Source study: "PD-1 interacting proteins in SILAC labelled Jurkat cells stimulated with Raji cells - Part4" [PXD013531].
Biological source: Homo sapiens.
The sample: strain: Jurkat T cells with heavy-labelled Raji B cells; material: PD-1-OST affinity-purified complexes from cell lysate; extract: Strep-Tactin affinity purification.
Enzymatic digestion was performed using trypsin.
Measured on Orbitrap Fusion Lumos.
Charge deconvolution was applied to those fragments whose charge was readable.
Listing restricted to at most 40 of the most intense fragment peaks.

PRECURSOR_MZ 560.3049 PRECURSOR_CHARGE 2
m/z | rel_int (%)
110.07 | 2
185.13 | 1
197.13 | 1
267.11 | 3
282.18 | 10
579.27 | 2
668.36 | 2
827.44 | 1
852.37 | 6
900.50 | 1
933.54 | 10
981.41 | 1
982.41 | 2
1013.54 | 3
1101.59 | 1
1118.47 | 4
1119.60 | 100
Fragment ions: y1 = 185.13, y6 = 668.36, y8 = 933.54, precursor = 1119.60
Leading candidate: GEVR[+10.0083]PELGSR[+10.0083], probability 70%